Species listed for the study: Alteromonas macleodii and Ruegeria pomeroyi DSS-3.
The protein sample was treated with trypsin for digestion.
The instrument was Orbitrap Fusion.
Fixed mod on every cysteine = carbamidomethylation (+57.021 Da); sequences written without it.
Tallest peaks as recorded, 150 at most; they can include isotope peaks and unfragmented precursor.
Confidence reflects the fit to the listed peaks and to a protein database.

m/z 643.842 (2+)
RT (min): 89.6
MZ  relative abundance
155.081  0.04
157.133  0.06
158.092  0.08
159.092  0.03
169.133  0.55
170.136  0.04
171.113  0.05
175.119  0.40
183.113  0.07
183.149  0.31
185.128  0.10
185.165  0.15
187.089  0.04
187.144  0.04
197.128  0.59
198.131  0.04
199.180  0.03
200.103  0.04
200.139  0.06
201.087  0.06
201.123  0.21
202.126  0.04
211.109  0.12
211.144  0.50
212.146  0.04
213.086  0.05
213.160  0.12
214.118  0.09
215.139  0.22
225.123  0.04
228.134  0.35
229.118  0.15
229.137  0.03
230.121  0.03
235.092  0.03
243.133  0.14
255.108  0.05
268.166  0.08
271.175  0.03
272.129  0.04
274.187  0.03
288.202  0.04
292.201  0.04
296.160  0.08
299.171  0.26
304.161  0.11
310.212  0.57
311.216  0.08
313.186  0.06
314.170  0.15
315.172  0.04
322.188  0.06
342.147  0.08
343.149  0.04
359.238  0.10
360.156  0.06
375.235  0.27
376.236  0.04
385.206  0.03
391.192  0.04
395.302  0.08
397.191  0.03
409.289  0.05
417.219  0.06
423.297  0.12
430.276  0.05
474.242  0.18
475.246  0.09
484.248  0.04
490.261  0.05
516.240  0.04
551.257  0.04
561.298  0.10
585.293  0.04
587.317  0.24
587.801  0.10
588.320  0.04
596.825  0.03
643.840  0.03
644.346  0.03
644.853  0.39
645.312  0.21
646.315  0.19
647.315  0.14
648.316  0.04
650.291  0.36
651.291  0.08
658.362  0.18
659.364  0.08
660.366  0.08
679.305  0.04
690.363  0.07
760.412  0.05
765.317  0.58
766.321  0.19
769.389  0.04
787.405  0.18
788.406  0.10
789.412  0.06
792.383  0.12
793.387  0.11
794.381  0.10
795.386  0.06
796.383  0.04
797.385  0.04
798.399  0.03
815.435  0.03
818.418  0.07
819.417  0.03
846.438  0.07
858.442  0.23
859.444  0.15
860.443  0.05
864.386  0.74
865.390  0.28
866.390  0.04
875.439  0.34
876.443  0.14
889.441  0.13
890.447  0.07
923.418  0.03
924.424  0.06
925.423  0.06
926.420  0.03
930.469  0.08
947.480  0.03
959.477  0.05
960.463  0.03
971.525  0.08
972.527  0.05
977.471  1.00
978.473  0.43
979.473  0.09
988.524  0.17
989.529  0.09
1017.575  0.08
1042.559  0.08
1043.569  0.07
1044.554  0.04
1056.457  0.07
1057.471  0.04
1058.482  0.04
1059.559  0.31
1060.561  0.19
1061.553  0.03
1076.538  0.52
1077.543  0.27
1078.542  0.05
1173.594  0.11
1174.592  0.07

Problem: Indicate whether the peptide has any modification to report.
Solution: No modification to report.

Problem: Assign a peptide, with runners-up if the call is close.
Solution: LPVLVDCDSLR, probability 99%

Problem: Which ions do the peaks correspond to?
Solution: y1 = 175.119, y2 = 288.202, y3 = 375.235, y4 = 490.261, y5 = 650.291, y6 = 765.317, y7 = 864.386, y8 = 977.471, y9 = 1076.538, y10 = 1173.594, b2 = 211.144, b3 = 310.212, b4 = 423.297, y1-17 = 158.092, y2-17 = 271.175, b3-18 = 292.201, a2 = 183.149, a4 = 395.302, prec^2+ = 643.840, internal-PV-28 = 169.133, internal-SL-18 = 183.113, internal-VL-28 = 185.165, internal-PV = 197.128, internal-SL = 201.123, internal-VL = 213.160, internal-PV-28 iso1 = 170.136, internal-PV iso1 = 198.131, internal-SL iso1 = 202.126, b2 iso1 = 212.146, b3 iso1 = 311.216, y3 iso1 = 376.236, prec^2+ iso1 = 644.346, y5 iso1 = 651.291, y6 iso1 = 766.321, y7 iso1 = 865.390, y7 iso2 = 866.390, y8 iso1 = 978.473, y8 iso2 = 979.473, y9 iso1 = 1077.543, y9 iso2 = 1078.542, y10 iso1 = 1174.592
Apparently also in the isolation window: VQALGGAMEAALR, 2+, precursor 643.85. Ions: b2 = 228.134, b3 = 299.171, y3 = 359.238, y4 = 430.276, y6 = 690.363, y8 = 818.418, y9 = 875.439, y10 = 988.524, y11 = 1059.559